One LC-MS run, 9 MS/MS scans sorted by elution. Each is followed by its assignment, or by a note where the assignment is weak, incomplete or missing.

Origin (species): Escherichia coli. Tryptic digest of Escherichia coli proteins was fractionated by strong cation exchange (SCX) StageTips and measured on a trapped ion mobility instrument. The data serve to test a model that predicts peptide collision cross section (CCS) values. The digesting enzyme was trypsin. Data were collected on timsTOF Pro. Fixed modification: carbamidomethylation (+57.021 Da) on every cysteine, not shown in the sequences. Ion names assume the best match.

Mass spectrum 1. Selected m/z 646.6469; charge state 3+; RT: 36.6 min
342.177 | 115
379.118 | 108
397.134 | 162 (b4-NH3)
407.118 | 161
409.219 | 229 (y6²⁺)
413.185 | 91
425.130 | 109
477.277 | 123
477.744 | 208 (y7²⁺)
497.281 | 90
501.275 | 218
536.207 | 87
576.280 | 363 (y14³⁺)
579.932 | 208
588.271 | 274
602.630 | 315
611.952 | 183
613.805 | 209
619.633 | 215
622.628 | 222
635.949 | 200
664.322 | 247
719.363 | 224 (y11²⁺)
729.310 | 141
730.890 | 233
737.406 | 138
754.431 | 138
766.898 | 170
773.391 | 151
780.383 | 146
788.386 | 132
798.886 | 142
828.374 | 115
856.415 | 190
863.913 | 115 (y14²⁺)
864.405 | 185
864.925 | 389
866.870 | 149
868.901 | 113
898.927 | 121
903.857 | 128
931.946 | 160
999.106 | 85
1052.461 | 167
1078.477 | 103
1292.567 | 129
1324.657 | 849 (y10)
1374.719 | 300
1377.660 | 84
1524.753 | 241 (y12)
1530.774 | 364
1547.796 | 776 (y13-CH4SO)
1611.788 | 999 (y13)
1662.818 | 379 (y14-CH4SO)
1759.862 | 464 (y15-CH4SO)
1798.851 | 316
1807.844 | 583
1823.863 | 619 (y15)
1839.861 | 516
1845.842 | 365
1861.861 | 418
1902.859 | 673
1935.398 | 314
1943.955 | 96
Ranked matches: {"NPDSSLNQQHM[Oxidation]LPERR": 0.99}
Mods: oxidation on M11 | Calculated monoisotopic mass: 1936.9174 Da | Intensity explained: 35% | Bonds covered: 8 of 15 | Order taken from the database: N7-Q9, M11-R16

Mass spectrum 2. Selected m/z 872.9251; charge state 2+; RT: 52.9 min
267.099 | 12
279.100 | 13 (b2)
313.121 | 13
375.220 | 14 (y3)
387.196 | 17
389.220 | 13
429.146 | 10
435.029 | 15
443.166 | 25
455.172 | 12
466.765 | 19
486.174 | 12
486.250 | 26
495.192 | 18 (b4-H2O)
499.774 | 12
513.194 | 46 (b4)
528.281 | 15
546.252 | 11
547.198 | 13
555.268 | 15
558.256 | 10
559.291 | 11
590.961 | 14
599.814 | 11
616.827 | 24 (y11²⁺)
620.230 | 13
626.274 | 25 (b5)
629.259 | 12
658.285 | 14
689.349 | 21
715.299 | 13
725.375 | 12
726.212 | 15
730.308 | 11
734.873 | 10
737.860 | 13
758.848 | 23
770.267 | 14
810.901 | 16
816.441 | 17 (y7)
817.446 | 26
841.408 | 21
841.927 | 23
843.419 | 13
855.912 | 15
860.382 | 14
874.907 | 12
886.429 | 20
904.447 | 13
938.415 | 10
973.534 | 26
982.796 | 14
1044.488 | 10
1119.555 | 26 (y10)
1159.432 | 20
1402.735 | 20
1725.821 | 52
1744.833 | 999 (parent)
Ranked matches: {"DYYAIM[Oxidation]GVKPTDDLK": 0.90}
Mods: oxidation on M6 | Calculated monoisotopic mass: 1743.8389 Da | Intensity explained: 60% | Bonds covered: 5 of 14 | Order taken from the database: D1-Y2, Y3-A4, M6-V8, K9-D12, D13-K15

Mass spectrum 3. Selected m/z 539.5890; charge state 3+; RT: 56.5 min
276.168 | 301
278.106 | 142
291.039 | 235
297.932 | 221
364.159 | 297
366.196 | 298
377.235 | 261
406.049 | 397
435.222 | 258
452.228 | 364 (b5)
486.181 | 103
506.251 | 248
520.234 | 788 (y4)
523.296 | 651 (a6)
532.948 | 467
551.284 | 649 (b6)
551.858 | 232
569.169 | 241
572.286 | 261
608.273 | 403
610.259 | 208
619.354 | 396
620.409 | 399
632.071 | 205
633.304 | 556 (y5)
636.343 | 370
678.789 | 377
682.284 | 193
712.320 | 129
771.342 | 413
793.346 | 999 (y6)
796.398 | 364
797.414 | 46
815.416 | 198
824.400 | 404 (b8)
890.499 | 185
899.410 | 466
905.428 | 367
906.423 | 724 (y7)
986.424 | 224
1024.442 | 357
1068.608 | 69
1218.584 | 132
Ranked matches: {"HGSGIVCLCITEDR": 0.90}
Mods: only the fixed ones | Calculated monoisotopic mass: 1615.7447 Da | Intensity explained: 35% | Bonds covered: 6 of 13 | Order taken from the database: H1-I5, T11-R14

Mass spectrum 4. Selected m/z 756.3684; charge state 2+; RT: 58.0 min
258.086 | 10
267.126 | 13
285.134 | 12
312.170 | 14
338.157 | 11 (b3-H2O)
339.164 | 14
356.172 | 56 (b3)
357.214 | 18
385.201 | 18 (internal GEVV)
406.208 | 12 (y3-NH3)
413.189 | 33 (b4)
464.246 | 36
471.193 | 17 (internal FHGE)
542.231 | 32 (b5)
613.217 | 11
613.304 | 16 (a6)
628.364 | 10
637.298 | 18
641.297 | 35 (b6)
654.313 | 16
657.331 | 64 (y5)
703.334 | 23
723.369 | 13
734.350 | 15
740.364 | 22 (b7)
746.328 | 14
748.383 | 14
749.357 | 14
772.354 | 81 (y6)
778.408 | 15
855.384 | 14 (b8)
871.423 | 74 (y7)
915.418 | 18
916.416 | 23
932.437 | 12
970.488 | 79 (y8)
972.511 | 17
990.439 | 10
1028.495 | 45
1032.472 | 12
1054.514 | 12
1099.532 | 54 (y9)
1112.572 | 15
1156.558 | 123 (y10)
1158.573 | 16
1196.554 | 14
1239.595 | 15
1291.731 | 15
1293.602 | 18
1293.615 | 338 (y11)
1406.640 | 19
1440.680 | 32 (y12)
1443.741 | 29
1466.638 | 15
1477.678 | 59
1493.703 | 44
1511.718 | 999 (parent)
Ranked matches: {"AFHGEVVDYATFR": 0.99}
Mods: none | Calculated monoisotopic mass: 1510.7205 Da | Intensity explained: 75% | Bonds covered: 8 of 12 | Order taken from the database: Y9-R13

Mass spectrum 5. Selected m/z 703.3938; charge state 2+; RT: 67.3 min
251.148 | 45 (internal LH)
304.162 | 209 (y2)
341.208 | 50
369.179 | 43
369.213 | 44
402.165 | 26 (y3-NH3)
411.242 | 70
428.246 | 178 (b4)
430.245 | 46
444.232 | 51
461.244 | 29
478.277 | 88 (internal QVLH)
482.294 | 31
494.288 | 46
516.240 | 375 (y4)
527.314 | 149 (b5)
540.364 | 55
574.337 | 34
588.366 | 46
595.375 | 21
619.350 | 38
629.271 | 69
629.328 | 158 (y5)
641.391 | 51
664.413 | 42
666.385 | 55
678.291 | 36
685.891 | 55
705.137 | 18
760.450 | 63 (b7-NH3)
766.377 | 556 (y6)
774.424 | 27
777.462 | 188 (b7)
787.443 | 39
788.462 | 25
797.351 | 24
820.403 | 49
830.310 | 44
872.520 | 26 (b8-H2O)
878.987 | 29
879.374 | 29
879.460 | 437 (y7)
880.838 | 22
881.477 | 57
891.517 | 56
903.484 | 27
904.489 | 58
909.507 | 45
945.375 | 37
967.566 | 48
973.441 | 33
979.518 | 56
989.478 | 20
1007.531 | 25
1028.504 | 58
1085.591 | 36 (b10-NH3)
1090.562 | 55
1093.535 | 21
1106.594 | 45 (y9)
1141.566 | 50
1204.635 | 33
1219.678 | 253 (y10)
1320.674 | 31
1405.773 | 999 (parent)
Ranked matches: {"SVLQVLHIPDER": 0.99}
Mods: none | Calculated monoisotopic mass: 1404.7725 Da | Intensity explained: 67% | Bonds covered: 8 of 11 | Order taken from the database: S1-V2, P9-D10, E11-R12

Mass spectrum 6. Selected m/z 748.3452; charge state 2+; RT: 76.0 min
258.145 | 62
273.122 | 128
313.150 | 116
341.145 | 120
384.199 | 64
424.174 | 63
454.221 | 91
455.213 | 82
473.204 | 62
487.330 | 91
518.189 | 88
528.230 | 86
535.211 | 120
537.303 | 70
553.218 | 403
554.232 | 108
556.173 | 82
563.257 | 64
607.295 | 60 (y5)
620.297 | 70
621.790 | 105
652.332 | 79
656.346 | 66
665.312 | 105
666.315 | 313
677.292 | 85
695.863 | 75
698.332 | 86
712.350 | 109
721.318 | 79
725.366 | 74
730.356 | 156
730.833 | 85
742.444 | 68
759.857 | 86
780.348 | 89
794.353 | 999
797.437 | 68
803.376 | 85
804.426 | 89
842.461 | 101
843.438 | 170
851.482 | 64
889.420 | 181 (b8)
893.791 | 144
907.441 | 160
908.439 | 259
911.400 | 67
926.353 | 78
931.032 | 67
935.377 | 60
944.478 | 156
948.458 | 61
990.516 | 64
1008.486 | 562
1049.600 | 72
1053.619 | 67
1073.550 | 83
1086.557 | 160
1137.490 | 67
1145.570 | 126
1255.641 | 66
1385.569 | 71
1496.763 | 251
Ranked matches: {"YSNDLPQAEMTAR": 0.60, "another sequence or form": 0.40}

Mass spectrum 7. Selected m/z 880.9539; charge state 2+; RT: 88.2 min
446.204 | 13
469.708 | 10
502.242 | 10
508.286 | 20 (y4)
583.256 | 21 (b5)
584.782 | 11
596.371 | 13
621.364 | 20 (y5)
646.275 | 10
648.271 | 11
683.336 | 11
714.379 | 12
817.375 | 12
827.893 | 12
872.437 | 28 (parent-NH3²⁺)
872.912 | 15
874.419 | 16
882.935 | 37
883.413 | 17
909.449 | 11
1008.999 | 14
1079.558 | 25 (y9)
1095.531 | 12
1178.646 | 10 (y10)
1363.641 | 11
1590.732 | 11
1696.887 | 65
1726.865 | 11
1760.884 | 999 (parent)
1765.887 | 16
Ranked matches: {"HNM[Oxidation]ALVTIEDLVAYR": 0.90}
Mods: oxidation on M3 | Calculated monoisotopic mass: 1759.8927 Da | Intensity explained: 76% | Bonds covered: 4 of 14 | Order taken from the database: H1-L5, T7-D10, V12-R15

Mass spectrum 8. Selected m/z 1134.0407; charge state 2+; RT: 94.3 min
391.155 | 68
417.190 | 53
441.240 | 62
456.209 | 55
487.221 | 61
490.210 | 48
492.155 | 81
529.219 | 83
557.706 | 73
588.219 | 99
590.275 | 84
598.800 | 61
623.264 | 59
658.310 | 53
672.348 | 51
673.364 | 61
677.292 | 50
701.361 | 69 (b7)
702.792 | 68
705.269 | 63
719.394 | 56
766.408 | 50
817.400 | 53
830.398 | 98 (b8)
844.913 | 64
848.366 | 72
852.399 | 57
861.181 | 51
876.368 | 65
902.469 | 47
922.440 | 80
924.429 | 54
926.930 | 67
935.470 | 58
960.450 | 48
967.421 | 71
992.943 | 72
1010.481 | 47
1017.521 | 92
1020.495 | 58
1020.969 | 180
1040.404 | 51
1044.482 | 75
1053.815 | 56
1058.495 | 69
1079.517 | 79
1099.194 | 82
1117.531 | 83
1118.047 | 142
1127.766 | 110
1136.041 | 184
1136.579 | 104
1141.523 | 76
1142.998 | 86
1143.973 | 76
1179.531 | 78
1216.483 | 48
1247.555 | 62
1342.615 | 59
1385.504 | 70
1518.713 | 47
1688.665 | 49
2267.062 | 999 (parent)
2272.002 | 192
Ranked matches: {"SGCLAVIEEVMLDEPQYWK": 0.60, "another sequence or form": 0.40}

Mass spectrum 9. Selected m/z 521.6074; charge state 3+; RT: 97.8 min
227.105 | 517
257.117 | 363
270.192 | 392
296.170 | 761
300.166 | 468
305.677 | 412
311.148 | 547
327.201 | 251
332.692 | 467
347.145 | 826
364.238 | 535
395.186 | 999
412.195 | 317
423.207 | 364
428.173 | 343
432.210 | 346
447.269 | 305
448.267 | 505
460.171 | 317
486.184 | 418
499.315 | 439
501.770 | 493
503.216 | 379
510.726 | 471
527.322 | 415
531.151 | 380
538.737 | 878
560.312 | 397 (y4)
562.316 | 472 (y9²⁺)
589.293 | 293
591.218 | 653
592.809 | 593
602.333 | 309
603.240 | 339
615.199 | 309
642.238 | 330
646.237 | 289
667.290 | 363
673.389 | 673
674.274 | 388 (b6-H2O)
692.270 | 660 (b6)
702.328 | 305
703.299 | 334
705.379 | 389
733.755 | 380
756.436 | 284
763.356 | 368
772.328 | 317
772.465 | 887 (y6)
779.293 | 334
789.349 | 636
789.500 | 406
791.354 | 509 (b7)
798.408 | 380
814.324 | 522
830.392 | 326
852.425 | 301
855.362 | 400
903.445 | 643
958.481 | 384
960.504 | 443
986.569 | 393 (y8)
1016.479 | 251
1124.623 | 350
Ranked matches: {"TSNHHDVVLNWLK": 0.90}
Mods: none | Calculated monoisotopic mass: 1561.8001 Da | Intensity explained: 13% | Bonds covered: 5 of 12 | Order taken from the database: T1-H4, V8-L9, N10-K13